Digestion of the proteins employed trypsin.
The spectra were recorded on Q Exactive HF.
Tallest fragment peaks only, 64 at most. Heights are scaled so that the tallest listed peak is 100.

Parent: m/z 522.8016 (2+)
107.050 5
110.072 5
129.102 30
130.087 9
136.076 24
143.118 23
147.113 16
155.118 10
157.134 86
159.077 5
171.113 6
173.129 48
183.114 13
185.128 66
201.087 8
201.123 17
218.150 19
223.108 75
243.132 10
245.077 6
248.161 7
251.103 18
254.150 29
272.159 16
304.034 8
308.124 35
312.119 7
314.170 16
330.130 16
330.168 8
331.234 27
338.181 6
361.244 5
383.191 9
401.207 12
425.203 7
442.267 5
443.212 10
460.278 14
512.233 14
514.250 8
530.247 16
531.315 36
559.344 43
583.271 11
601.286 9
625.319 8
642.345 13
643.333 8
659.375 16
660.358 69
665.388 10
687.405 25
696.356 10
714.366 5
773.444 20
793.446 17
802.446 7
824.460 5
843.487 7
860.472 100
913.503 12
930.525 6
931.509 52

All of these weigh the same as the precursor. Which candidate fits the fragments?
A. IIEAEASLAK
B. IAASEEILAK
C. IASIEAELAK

IASIEAELAK (C). Matches among the b and y ions: 5 for A, 8 for B and 12 for C.

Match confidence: secure, 99%
What each peak is: 860.472 y8, 157.134 a2, 660.358 y6, 185.128 b2, 931.509 y9, 531.315 y5, 129.102 y1-18, 254.150 b3-18, 331.234 y3, 773.444 y7, 218.150 y2, 201.123 y2-17, 272.159 b3, 147.113 y1, 314.170 IEA internal, 330.130 EAE internal, 460.278 y4, 642.345 y6-18, 913.503 y9-18, 443.212 IEAE internal, 696.356 b7-18, 243.132 IE internal, 130.087 y1-17, 201.087 EA internal, 643.333 y6-17, 330.168 SIE internal, 312.119 EAE-18 internal, 159.077 AS internal, 714.366 b7, 442.267 y4-18